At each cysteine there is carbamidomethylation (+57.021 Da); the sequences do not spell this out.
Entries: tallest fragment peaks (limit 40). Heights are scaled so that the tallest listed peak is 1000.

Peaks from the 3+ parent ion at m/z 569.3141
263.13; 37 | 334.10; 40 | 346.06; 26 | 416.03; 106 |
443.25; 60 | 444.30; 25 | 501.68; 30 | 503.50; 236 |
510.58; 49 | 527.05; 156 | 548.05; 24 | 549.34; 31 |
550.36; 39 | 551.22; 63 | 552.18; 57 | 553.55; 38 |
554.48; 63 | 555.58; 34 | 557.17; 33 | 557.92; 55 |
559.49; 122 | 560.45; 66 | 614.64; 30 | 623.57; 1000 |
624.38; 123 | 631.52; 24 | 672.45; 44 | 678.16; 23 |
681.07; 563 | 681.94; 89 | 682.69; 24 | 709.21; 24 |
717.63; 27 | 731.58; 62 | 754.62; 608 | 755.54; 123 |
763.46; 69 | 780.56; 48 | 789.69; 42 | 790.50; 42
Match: [Formyl]-VAFDPEQKPLHGVLK (confidence 80%)
Precursor neutral mass: 1704.920 Da
Labelled peaks: b3 346.06, y4 416.03, y13+++ 503.50, y14+++ 527.05, b5 557.92, y11++ 623.57, y12++ 681.07, y13++ 754.62

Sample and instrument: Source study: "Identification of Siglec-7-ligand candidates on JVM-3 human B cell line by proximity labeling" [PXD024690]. In terms of species, the sample is from Homo sapiens. Proximity labeling was used to identify Siglec-7 counterreceptor proteins on the chronic lymphocytic leukemia B cell line JVM-3. Cells were labeled with peroxidase-complexed wild-type Siglec-7-Fc or the binding-deficient Siglec-7(R124A)-Fc control, and biotinylated proteins were captured and identified by LC-MS/MS. Recorded for this sample: strain: JVM-3; material: cells; treatment: Siglec-7-Fc bait; extract: streptavidin pull-down of proximity-biotinylated proteins. Cleavage enzyme: trypsin. Spectra were recorded on LTQ Orbitrap Elite using CID fragmentation. Expect fragment mass errors of up to 0.5 m/z.